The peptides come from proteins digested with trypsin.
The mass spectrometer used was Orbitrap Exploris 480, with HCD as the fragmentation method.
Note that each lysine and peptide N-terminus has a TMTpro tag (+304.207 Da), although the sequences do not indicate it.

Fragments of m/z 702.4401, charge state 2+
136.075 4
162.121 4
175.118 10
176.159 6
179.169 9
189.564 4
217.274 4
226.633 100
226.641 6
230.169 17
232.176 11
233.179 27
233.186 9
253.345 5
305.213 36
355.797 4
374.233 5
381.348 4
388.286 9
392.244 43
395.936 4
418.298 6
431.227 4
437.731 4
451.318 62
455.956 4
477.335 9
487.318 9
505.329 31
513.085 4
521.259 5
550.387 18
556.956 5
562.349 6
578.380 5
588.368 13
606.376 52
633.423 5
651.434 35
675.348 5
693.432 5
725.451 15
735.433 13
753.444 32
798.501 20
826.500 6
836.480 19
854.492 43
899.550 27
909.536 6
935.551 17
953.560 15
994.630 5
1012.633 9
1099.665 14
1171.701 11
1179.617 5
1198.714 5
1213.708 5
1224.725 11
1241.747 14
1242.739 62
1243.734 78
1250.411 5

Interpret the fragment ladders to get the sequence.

The precursor is at m/z 702.4401, its charge is 2+, and its neutral mass is 1402.866 Da.

Starting from water plus a proton (19.018), the y series reads from the C-terminus:
y1 451.318: +432.300 = K(+304.21)
y2 550.387: +99.069 = V
y3 651.434: +101.047 = T
y4 798.501: +147.067 = F
y5 899.550: +101.049 = T
y6 1012.633: +113.083 = L/I
Last y ion to MH+: 391.24 = S with the terminal +304.21

b series, read from the N-terminus, beginning at a proton (1.007):
b1 392.244: +391.237 = S with the terminal +304.21
b2 505.329: +113.085 = L/I
b3 606.376: +101.047 = T
b4 753.444: +147.068 = F
b5 854.492: +101.048 = T
b6 953.560: +99.068 = V
MH+ minus water minus the last b ion: 432.30 = K(+304.21)

Assigned peptide SITFTVK, theoretical mass 1402.868 Da. The mass differences alone cannot distinguish L from I.

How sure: very strong, 99%
What each peak is: 305.21 [tag ion] | 392.24 [b1+] | 451.32 [y1+] | 477.34 [a2+] | 487.32 [b2-H2O+] | 505.33 [b2+] | 550.39 [y2+] | 578.38 [a3+] | 588.37 [b3-H2O+] | 606.38 [b3+] | 633.42 [y3-H2O+] | 651.43 [y3+] | 693.43 [prec-H2O++] | 725.45 [a4+] | 735.43 [b4-H2O+] | 753.44 [b4+] | 798.50 [y4+] | 826.50 [a5+] | 836.48 [b5-H2O+] | 854.49 [b5+] | 899.55 [y5+] | 935.55 [b6-H2O+] | 953.56 [b6+] | 994.63 [y6-H2O+] | 1012.63 [y6+]